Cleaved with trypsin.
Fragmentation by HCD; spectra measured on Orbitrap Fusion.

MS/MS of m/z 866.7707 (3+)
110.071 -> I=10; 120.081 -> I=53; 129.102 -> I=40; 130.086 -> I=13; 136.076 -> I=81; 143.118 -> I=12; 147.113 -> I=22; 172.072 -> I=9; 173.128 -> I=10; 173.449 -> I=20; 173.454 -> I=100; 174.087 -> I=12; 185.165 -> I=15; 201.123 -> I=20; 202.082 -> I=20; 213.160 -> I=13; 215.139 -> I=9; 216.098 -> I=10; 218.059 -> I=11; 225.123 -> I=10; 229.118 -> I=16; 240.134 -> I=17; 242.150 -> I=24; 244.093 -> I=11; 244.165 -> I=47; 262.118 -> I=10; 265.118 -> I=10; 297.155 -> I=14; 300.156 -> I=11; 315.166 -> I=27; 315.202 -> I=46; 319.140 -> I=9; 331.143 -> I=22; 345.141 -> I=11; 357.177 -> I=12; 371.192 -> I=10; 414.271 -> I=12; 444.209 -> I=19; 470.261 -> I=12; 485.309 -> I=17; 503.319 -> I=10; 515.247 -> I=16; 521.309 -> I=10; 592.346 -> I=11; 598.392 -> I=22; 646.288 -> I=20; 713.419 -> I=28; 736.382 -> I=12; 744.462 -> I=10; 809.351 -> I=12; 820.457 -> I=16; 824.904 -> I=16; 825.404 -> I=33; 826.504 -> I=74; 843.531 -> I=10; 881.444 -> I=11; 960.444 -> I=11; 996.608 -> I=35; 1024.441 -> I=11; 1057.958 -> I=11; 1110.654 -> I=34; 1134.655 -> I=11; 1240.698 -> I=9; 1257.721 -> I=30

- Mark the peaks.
  immonium F 120.081 | y1-H2O 129.102 | y1-NH3 130.086 | immonium Y 136.076 | y1 147.113 | int NG 172.072 | int SL-CO 173.128 | a2 174.087 | int SL 201.123 | b2 202.082 | int SQ 216.098 | int LD 229.118 | int AVA 242.150 | y2 244.165 | int FN 262.118 | b3-H2O 297.155 | int DIA 300.156 | b3 315.166 | y3 315.202 | int FNG 319.140 | y4 414.271 | b4 444.209 | y5 485.309 | b5 515.247 | y6 598.392 | b6 646.288 | y7 713.419 | b7 809.351 | y8 826.504 | y10 996.608 | b9 1024.441 | y11 1110.654 | y12-NH3 1240.698 | y12 1257.721

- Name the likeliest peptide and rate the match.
  - NSLEAMYSQMSVFNGILDIAVAPK, firm, 99%

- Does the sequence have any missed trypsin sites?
  The peptide contains none.

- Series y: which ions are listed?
  y1, y2, y3, y4, y5, y6, y7, y8, y10, y11 and y12.

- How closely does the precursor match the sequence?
  Calculated m/z 866.7696 implies an error of +1.3 ppm.

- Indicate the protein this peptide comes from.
  DNA-directed RNA polymerase subunit alpha (rpoA, A0AA86AP40, Sulfurospirillum multivorans), residues 214 to 237.